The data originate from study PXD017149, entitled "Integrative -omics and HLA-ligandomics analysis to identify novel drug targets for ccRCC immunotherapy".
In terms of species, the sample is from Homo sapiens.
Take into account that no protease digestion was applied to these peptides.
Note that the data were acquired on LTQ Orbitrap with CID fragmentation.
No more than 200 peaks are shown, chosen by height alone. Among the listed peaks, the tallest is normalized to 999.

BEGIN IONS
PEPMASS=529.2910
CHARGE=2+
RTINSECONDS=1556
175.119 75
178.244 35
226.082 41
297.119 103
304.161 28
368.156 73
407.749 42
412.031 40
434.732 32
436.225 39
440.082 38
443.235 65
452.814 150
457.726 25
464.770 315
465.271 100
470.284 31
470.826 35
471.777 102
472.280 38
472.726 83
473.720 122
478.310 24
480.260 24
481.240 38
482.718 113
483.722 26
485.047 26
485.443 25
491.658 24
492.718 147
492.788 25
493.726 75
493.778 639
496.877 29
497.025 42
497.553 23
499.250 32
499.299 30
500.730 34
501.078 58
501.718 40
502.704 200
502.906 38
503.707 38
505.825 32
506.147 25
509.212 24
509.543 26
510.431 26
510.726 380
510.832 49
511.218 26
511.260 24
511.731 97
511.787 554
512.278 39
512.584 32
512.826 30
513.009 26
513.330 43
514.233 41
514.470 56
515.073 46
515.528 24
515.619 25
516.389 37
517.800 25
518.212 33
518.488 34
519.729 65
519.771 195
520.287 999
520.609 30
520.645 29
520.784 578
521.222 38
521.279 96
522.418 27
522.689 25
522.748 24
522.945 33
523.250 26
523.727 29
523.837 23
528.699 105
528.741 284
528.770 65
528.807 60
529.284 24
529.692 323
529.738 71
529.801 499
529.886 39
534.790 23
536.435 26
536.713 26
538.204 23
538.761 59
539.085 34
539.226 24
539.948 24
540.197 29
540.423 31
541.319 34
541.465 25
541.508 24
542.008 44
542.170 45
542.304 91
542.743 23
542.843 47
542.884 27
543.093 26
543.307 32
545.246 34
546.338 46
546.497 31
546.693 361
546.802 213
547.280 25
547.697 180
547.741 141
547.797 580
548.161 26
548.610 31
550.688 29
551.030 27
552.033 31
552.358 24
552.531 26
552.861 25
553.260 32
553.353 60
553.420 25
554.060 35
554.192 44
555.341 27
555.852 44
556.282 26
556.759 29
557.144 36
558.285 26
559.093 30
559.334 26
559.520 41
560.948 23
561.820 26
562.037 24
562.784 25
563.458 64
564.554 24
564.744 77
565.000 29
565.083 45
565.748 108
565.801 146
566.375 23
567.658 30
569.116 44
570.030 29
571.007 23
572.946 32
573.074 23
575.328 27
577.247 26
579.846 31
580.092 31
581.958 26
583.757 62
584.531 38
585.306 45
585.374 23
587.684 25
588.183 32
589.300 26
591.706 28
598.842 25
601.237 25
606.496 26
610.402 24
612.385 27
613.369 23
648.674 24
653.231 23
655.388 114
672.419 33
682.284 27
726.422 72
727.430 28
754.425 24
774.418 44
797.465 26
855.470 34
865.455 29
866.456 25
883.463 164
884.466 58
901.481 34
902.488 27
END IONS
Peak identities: 175.119 = y1; 304.161 = y2; 559.334 = y4; 672.419 = y5; 407.749 = y7++; 464.770 = y8++; 499.250 = b5; 754.425 = b7; 883.463 = b8; 443.235 = y3-NH3; 541.319 = y4-H2O; 542.304 = y4-NH3; 655.388 = y5-NH3; 726.422 = y6-NH3; 797.465 = y7-NH3; 226.082 = b2-H2O; 297.119 = b3-H2O; 368.156 = b4-H2O; 481.240 = b5-H2O; 865.455 = b8-H2O; 855.470 = a8; 520.287 = p-H2O++; 465.271 = y8++ 13C; 520.784 = p-H2O++ 13C; 727.430 = y6-NH3 13C; 866.456 = b8-H2O 13C; 884.466 = b8 13C
Proposed sequence: ENAALVRER
Confidence: 98%
Also possible: -
PTMs: none
Calculated mass: 1056.5676 Da
Matched intensity: 23%
Bond coverage: 6 of 8
Organism: Homo sapiens
Order not shown by the fragments: V6-R7